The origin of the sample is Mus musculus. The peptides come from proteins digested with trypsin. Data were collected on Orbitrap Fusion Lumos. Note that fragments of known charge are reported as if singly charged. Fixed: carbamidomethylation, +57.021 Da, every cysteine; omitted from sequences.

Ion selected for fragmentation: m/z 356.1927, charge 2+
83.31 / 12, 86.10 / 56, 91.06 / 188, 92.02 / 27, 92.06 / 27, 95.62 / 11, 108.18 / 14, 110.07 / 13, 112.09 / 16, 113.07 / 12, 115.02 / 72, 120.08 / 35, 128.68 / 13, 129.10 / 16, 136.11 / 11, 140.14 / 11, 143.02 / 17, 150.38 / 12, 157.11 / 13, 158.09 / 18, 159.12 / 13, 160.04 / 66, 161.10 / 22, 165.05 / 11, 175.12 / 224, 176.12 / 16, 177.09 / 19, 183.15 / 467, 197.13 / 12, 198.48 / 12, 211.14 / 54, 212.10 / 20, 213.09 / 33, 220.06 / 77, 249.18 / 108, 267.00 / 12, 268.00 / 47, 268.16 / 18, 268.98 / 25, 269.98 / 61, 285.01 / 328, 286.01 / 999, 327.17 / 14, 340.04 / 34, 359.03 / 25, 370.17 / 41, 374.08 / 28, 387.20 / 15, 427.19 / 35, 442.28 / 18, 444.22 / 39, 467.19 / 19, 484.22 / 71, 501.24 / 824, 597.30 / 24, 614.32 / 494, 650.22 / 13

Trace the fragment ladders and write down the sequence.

The precursor at m/z 356.1927, charge 2+, has a neutral mass of 710.371 Da.

The y ladder begins at 19.018 (water plus a proton) and is read from the C-terminus:
y1 175.12: +156.10 = R
y3 387.20: +212.08 = a gap that may be D + P (this step gives no order)
y4 444.22: +57.02 = G
y5 501.24: +57.02 = G
y6 614.32: +113.08 = L/I
Last y ion to MH+: 97.06 = P

b ladder from the N-terminus, baseline proton = 1.007:
b2 211.14: +210.13 = a gap that may be L/I + P (this step gives no order)
b3 268.16: +57.02 = G

What the steps support is PLGG<gap 212.08>R; they leave the rest open. Leu and Ile weigh the same, so both are written L.

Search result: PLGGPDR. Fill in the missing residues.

212.08 = PD (calculated 212.080)
Peptide mass: 710.371 Da (calculated).

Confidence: almost certain, 99%
Fragment matches: y5 501.24, y6 614.32, a2 183.15, y1 175.12, y5-NH3 484.22, imm L/I 86.10, b2 211.14, y3-NH3 370.17, y4 444.22, y4-NH3 427.19, internal PD 213.09, y6-NH3 597.30, internal GGP 212.10, y1-NH3 158.09, b3 268.16, imm R-NH3 112.09, y3 387.20, y1-H2O 157.11